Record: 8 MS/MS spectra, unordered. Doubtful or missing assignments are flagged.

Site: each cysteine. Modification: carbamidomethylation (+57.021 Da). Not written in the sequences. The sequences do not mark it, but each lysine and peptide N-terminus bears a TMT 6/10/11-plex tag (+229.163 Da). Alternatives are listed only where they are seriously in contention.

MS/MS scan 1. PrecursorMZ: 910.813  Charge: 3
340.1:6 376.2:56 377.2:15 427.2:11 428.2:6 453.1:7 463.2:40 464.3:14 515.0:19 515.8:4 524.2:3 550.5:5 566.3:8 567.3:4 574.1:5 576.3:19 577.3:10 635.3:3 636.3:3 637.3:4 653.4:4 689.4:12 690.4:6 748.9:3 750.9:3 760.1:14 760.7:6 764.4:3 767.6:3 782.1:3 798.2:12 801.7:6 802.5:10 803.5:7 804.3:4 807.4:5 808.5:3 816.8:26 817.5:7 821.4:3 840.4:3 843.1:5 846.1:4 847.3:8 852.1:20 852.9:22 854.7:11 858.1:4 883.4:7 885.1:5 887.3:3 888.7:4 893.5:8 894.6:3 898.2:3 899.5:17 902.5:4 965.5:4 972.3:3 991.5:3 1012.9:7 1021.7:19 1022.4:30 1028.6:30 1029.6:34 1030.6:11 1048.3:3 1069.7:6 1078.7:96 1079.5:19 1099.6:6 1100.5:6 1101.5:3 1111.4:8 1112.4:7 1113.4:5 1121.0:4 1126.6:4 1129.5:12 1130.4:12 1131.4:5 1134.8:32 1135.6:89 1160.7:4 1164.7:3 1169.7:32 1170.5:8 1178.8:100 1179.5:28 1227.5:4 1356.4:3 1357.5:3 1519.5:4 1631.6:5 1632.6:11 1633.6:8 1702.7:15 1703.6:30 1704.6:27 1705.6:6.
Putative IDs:
1. TWTLCGT(+79.97)PEYLAPEIILSK, 0.85
2. TWT(+79.97)LCGTPEYLAPEIILSK, 0.10
Too few site-determining ions to place the modification firmly.
PTMs: phosphorylation on T7 | Precursor neutral mass: 2729.417 Da | Residues whose order the peaks leave open: T1-Y10, P13-E14
Peak identities (first sequence): 376.2 = y1+; 377.2 = y1+ iso1; 463.2 = y2+; 464.3 = y2+ iso1; 515.0 = y7++; 576.3 = y3+; 689.4 = y4+; 690.4 = y4+ iso1; 760.1 = b10++; 802.5 = y5+; 816.8 = b11++; 852.1 = b12++; 1021.7 = b15++; 1028.6 = y7+; 1099.6 = y8+; 1111.4 = b7-H2O+; 1112.4 = b7-H2O+ iso1; 1129.5 = b7+ or b18-H3PO4++; 1134.8 = b17++; 1631.6 = b11+; 1702.7 = b12+

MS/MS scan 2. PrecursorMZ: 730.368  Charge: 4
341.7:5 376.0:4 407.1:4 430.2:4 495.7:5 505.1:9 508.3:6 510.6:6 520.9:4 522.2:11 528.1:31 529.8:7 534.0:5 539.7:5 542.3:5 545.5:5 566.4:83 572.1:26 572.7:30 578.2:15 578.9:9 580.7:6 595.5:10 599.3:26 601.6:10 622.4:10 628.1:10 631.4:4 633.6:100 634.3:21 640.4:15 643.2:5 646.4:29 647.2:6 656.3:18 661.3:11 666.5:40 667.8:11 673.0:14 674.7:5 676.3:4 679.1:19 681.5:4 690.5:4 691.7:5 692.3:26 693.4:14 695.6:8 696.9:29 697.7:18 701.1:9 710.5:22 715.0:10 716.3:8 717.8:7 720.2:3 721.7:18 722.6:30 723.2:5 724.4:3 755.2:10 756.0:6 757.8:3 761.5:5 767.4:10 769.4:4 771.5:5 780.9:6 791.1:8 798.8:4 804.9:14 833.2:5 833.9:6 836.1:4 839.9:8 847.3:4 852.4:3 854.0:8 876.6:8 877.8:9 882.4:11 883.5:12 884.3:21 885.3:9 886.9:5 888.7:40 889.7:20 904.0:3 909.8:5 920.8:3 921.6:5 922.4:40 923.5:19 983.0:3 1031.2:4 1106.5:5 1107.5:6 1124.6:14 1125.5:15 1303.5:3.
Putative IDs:
1. SLPELDRDKS(+79.97)DSDTEGLLFSR, 0.80
2. SLPELDRDKSDS(+79.97)DTEGLLFSR, 0.15
Too few site-determining ions to place the modification firmly.
Source protein: Band 4.1-like protein 1 (EPB41L1, Q9H4G0) | Taxon: Homo sapiens | Precursor neutral mass: 2917.443 Da
Peak identities (first sequence): 430.2 = b2+; 522.2 = y4+; 528.1 = b10-H3PO4+++; 566.4 = b11-H3PO4+++; 578.2 = b8++; 633.6 = b13-H3PO4+++; 656.3 = b4+; 666.5 = b13+++; 679.1 = y15+++; 692.3 = y6+; 693.4 = y6+ iso1; 755.2 = y17+++; 769.4 = b5+; 882.4 = y13++; 884.3 = b6+; 885.3 = b6+ iso1; 922.4 = y8+; 923.5 = y8+ iso1; 1124.6 = y10+

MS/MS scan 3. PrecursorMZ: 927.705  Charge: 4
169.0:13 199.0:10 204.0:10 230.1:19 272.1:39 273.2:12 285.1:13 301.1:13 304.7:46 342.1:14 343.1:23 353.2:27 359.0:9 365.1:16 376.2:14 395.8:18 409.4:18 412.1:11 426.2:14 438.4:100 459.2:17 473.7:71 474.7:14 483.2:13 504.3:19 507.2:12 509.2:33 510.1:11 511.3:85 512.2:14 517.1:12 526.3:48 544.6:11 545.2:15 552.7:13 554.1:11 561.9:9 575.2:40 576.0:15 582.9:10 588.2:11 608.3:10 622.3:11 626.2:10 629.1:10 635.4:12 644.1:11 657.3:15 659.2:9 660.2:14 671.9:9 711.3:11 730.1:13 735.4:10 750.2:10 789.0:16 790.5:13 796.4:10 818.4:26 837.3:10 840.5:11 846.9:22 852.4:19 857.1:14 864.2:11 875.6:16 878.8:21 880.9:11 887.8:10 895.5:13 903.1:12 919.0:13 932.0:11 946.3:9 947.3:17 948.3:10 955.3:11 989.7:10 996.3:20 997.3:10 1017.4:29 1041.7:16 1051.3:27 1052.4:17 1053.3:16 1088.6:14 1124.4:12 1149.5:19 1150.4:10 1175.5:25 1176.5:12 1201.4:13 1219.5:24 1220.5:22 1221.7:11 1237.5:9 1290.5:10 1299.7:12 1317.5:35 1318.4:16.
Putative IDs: no confident match
Precursor neutral mass: 3706.791 Da

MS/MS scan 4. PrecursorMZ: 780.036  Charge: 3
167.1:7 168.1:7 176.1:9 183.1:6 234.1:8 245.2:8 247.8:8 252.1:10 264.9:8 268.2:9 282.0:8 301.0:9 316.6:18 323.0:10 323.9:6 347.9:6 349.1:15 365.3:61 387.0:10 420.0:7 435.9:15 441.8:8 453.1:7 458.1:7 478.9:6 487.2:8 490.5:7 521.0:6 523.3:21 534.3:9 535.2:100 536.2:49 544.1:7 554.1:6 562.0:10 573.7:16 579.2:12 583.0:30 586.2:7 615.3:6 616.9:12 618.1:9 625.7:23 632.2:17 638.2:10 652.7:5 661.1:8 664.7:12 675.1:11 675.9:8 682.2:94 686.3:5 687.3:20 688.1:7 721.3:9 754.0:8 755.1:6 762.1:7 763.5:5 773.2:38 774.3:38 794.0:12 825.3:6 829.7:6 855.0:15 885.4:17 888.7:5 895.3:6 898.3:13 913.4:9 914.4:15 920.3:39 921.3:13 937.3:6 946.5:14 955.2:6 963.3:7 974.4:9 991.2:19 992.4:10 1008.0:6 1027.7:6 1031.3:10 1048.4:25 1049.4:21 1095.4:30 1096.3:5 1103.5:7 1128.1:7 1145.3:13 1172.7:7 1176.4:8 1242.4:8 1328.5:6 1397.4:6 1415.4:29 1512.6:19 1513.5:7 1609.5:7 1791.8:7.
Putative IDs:
1. TFGPPPSLS(+79.97)PGAFSYSSSSR, 0.65
2. TFGPPPS(+79.97)LSPGAFSYSSSSR, 0.35
Too few site-determining ions to place the modification firmly.
Source protein: Peripherin (PRPH, P41219) | Taxon: Homo sapiens | Precursor neutral mass: 2337.086 Da
Peak identities (first sequence): 268.2 = b3++; 316.6 = b4++; 349.1 = y3+; 365.3 = b5++; 387.0 = y7++; 523.3 = y5+; 535.2 = b3+; 573.7 = y11++; 625.7 = b11-H3PO4++; 632.2 = b4+; 686.3 = y6+; 773.2 = y7+; 885.4 = a7+; 895.3 = b7-H2O+; 913.4 = b7+; 920.3 = y8+; 921.3 = y8+ iso1; 946.5 = b17-H3PO4++; 974.4 = y9-NH3+; 991.2 = y9+; 992.4 = y9+ iso1; 1031.3 = y10-NH3+; 1048.4 = y10+; 1049.4 = y10+ iso1; 1095.4 = b9-H3PO4+; 1096.3 = b9-H3PO4+ iso1; 1145.3 = y11+; 1512.6 = y14+; 1513.5 = y14+ iso1; 1609.5 = y15+

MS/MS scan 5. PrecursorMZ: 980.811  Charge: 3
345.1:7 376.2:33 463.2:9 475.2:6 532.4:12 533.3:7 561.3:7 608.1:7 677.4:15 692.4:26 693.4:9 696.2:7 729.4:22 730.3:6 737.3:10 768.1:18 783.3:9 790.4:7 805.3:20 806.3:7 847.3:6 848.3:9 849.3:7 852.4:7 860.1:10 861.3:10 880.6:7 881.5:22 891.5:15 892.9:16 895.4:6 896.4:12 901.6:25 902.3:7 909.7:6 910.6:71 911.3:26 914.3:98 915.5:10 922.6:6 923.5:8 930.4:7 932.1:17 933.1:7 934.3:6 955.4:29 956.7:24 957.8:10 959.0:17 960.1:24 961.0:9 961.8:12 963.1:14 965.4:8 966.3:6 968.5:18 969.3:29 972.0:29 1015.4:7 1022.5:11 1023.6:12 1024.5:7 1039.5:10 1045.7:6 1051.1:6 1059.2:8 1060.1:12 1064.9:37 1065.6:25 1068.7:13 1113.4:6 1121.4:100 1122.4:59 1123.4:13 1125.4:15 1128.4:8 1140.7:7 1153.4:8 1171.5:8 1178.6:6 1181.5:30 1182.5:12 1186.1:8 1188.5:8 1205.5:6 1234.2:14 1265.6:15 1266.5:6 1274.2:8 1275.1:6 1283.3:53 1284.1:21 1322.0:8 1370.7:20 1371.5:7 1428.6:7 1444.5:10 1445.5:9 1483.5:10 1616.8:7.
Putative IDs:
1. TYNTNAQVPDS(+79.97)AGTATAYLCGVK, 0.85
2. TYNTNAQVPDSAGT(+79.97)ATAYLCGVK, 0.10
Too few site-determining ions to place the modification firmly.
PTMs: phosphorylation on S11 | Source protein: Alkaline phosphatase, tissue-nonspecific isozyme (ALPL, P05186) | Taxon: Homo sapiens | Precursor neutral mass: 2939.411 Da | Residues whose order the peaks leave open: T1-Q7, P9-A15
Peak identities (first sequence): 376.2 = y1+; 475.2 = y2+; 532.4 = y3+; 692.4 = y4+; 693.4 = y4+ iso1; 737.3 = b12-H3PO4++; 910.6 = y15++; 960.1 = y16++; 968.5 = y6+; 1022.5 = b7+; 1039.5 = y7+; 1068.7 = b18++; 1121.4 = b8+; 1122.4 = b8+ iso1; 1140.7 = y8+; 1234.2 = b22-H3PO4++; 1274.2 = b22-H2O++; 1283.3 = b22++

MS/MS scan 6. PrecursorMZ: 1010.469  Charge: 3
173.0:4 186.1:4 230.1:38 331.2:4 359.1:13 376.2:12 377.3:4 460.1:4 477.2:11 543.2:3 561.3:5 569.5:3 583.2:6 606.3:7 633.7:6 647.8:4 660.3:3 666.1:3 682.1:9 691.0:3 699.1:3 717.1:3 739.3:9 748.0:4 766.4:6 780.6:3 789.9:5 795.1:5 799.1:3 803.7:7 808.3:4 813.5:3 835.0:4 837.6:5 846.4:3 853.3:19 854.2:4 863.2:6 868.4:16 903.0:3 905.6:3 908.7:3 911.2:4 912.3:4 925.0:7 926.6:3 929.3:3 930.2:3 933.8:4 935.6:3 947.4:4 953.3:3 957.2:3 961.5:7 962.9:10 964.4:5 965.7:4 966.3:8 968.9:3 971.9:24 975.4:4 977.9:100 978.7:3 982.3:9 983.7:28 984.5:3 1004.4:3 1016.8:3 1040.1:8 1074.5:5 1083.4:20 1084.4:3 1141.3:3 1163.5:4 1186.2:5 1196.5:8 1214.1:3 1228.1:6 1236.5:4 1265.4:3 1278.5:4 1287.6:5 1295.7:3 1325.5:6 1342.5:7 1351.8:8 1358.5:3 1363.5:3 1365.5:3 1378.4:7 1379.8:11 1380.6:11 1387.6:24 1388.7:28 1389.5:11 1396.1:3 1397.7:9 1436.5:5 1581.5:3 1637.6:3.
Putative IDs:
1. ETTCSKES(+79.97)NEELTESCETK, 0.95
2. ETTCS(+79.97)KESNEELTESCETK, 0.05
Too few site-determining ions to place the modification firmly.
PTMs: phosphorylation on S8 | Source protein: Kininogen-1 (KNG1, P01042) | Taxon: Homo sapiens | Precursor neutral mass: 3028.385 Da | Residues whose order the peaks leave open: C4-S5, E7-E10
Peak identities (first sequence): 331.2 = a1+; 359.1 = b1+; 376.2 = y1+; 377.3 = y1+ iso1; 460.1 = b2+; 477.2 = y2+; 543.2 = b3-H2O+; 561.3 = b3+; 583.2 = b6++; 606.3 = y3+; 682.1 = b8-H3PO4++; 739.3 = b9-H3PO4++; 766.4 = y4+; 803.7 = b10-H3PO4++; 808.3 = b5+; 853.3 = y5+; 854.2 = y5+ iso1; 868.4 = y12++ or b11-H3PO4++; 925.0 = b12-H3PO4++; 964.4 = y6-H2O+; 975.4 = b13-H3PO4++; 977.9 = precursor-H3PO4+++; 982.3 = y6+; 1040.1 = b14-H3PO4++; 1083.4 = y7+; 1084.4 = y7+ iso1; 1163.5 = b16-H3PO4++; 1196.5 = y8+; 1228.1 = b17-H3PO4++; 1236.5 = y17-H3PO4++; 1278.5 = b18-H3PO4++; 1325.5 = y9+; 1363.5 = b8-H3PO4+; 1637.6 = y12-H3PO4+

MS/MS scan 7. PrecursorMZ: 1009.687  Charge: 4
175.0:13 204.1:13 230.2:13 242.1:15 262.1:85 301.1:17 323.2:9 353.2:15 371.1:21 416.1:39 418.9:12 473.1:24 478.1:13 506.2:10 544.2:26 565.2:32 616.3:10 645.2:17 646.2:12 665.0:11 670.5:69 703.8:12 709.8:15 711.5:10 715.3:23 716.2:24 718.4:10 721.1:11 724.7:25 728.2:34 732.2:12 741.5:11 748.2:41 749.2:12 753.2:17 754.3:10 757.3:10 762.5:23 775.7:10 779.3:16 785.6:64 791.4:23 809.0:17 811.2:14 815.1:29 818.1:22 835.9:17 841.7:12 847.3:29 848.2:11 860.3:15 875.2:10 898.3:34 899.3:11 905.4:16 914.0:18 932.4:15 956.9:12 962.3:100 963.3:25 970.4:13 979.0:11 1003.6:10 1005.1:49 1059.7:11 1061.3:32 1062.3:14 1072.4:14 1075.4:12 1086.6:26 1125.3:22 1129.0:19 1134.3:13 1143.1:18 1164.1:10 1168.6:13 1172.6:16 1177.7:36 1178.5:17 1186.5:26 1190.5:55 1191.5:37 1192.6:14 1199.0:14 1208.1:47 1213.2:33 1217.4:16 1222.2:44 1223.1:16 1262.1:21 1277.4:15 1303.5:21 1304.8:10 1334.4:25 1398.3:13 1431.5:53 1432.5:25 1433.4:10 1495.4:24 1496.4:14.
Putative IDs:
1. ADGATSDDLDLHDDRLS(+79.97)YLSAPGSEYSM(+15.99)YSTDSR, 0.85
2. ADGATSDDLDLHDDRLSYLS(+79.97)APGSEYSM(+15.99)YSTDSR, 0.15
Too few site-determining ions to place the modification firmly.
PTMs: phosphorylation on S17 and oxidation on M28 | Source protein: Tight junction protein 1 (TJP1, Q07157) | Taxon: Homo sapiens | Precursor neutral mass: 4034.719 Da | Residues whose order the peaks leave open: D8-L9, H12-D14, S17-A21, P22-E25, Y26-S27, T31-D32
Peak identities (first sequence): 175.0 = y1+; 262.1 = y2+; 301.1 = b1+; 416.1 = b2+; 473.1 = b3+; 478.1 = y4+; 544.2 = b4+; 565.2 = y5+; 645.2 = b5+; 670.5 = b17-H3PO4+++; 728.2 = y6+; 732.2 = b6+; 748.2 = y13++; 835.9 = b14++; 847.3 = b7+; 848.2 = b7+ iso1; 875.2 = y7+; 914.0 = b15++; 962.3 = y8+ or b8+; 970.4 = b16++; 1075.4 = b9+; 1086.6 = b18-H3PO4++; 1125.3 = y9+; 1143.1 = b19-H3PO4++; 1186.5 = b20-H3PO4++; 1190.5 = b10+; 1191.5 = b10+ iso1; 1222.2 = b21-H3PO4++; 1262.1 = b21-H2O++; 1303.5 = b11+; 1495.4 = y13+; 1496.4 = y13+ iso1

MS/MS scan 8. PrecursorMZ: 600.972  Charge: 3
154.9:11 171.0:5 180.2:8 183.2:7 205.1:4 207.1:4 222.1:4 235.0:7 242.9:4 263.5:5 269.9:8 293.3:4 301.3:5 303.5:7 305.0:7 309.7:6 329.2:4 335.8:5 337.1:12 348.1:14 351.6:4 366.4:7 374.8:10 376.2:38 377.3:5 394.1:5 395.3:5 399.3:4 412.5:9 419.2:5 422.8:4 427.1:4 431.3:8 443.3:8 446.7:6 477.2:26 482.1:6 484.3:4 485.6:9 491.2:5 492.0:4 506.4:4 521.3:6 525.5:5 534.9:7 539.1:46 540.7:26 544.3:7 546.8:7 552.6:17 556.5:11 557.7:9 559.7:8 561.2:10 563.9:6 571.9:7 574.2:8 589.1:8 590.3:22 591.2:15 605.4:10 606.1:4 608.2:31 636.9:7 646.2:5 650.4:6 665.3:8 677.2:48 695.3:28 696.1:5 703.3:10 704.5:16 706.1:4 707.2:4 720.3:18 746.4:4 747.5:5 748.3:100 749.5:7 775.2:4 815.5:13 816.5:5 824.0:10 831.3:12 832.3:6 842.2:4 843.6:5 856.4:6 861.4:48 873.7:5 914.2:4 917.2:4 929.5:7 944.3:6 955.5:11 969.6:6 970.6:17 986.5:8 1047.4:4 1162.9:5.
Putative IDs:
1. VNTGFLM(+15.99)SS(+79.97)YK, 0.90
2. VNTGFLM(+15.99)S(+79.97)SYK, 0.10
Too few site-determining ions to place the modification firmly.
PTMs: oxidation on M7 and phosphorylation on S9 | Source protein: Arpin (ARPIN, Q7Z6K5) | Taxon: Homo sapiens | Precursor neutral mass: 1799.894 Da | Residues whose order the peaks leave open: G4-F5, M7-S9
Peak identities (first sequence): 329.2 = b1+; 348.1 = y4-H3PO4++; 374.8 = b5++; 376.2 = y1+; 377.3 = y1+ iso1; 431.3 = b6++; 443.3 = b2+; 539.1 = y2+; 544.3 = b3+; 608.2 = y3-H3PO4+; 695.3 = y4-H3PO4+; 704.5 = b10-H2O++; 748.3 = b5+; 749.5 = b5+ iso1; 861.4 = b6+; 955.5 = y6-H3PO4+

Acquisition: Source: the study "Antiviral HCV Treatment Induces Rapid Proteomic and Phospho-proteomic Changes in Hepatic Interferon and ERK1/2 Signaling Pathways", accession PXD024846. The sample was prepared from Homo sapiens. Mass spectrometer: Orbitrap Fusion. Low-resolution MS/MS; allow 0.5 m/z on fragment masses.